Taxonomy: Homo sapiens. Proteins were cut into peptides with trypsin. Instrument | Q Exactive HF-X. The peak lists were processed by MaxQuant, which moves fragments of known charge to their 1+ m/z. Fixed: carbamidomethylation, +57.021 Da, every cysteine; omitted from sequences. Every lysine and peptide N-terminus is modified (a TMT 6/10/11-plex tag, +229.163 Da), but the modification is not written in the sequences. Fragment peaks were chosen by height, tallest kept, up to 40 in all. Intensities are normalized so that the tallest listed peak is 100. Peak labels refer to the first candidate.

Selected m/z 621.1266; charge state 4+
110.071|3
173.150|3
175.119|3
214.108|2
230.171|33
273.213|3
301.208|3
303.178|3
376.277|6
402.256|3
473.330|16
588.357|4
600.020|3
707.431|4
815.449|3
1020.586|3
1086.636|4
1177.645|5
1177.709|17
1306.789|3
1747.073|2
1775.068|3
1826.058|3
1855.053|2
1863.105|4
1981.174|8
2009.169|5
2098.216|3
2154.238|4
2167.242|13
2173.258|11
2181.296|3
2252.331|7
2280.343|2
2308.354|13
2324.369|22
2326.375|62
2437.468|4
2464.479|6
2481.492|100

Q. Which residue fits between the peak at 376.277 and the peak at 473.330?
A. The step is 97.053; proline (P) has residue mass 97.053 and matches it.

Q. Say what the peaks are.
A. y1+ +K = 376.277, y2+ +P = 473.330, y4+ +SF = 707.431, y7+ +NQK = 1306.789, y11+ = 1981.174, y13+ +TV = 2181.296, b1+ +A = 301.208, b2+ +T = 402.256, b4+ +VS = 588.357, b10+ = 1775.068, b12+ +SF = 2009.169, a1+ = 273.213, a10+ = 1747.073, precursor+ = 2481.492, intact tag = 230.171

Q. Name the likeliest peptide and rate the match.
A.
* ATVSKTENQKSFPK [0.99]

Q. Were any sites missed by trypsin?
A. The enzyme failed to cut after K5 and K10, giving a count of 2.

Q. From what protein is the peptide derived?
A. Zinc finger protein 638 (ZNF638, Q14966), residues 1406 to 1419.

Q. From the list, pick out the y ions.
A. y1, y2, y4, y7, y11 and y13.